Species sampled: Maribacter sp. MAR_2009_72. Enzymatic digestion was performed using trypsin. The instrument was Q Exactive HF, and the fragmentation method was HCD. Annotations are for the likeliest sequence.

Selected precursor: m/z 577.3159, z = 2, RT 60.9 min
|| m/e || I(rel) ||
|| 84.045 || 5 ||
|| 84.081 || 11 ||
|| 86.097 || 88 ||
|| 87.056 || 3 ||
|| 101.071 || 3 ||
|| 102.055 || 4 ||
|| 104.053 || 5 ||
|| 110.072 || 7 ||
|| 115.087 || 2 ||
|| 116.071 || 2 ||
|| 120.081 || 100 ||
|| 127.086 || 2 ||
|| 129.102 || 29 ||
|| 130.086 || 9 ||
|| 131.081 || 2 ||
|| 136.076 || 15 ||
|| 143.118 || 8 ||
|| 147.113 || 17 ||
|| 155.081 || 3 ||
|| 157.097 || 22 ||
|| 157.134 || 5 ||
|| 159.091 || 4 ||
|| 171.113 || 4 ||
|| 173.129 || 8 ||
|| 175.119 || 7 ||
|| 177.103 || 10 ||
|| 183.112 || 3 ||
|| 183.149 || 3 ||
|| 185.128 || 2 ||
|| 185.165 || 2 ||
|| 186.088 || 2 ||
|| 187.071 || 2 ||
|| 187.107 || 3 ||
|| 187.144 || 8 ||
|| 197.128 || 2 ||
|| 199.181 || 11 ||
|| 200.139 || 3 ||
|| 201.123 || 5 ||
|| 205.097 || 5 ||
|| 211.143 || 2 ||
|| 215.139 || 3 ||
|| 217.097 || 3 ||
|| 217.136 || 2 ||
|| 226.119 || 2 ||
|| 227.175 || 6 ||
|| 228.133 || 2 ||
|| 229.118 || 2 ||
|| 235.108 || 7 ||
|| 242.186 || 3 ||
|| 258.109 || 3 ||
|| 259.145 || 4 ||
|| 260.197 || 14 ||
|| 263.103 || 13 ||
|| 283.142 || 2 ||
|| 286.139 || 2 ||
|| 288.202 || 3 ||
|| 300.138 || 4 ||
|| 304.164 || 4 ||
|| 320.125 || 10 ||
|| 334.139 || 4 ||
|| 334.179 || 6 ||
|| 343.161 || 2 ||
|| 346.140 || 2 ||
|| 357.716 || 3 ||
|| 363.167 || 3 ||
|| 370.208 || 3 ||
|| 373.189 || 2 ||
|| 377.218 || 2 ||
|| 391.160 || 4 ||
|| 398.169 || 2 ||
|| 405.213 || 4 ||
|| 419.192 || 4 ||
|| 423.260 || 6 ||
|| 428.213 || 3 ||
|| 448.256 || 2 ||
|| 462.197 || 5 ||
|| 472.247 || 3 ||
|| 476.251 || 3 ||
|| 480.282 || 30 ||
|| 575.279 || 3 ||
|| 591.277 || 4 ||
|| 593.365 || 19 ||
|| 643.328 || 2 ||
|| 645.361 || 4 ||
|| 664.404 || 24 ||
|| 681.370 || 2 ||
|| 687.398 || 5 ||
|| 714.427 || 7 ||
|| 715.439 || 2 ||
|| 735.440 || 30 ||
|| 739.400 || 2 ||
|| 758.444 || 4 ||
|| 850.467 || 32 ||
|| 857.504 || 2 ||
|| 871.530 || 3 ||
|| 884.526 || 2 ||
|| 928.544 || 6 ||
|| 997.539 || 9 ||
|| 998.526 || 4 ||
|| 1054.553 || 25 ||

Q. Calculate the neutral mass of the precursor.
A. A neutral mass of 1152.617 Da follows from (m/z − 1.00728) × 2.

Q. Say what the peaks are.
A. K-NH3 immonium (84.081), L/I immonium (86.097), F immonium (120.081), a2 (129.102), y1-NH3 (130.086), Y immonium (136.076), IG-CO internal (143.118), y1 (147.113), b2 (157.097), AI-CO internal (157.134), IG internal (171.113), GF-CO internal (177.103), AI internal (185.128), DA internal (187.071), GF internal (205.097), FD-CO internal (235.108), y2-H2O (242.186), DAA internal (258.109), y2 (260.197), FD internal (263.103), b3 (304.164), GFD internal (320.125), FDA internal (334.139), IGY internal (334.179), GFDA internal (391.160), AIGY internal (405.213), b4 (419.192), y3 (423.260), y4 (480.282), y5 (593.365), y6 (664.404), y7 (735.440), y8 (850.467), y9 (997.539), y10 (1054.553)

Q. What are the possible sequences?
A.
1. VGFDAAIGYLK - 0.99

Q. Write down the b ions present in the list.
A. b2, b3 and b4.

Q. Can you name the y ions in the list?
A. y1, y2, y3, y4, y5, y6, y7, y8, y9 and y10.

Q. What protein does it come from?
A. Glyoxylase, beta-lactamase superfamily II (SAMN05192545_2592, A0ABY0UQ69, Maribacter dokdonensis), residues 335 to 345 (not unique: other genes encoding it, 1).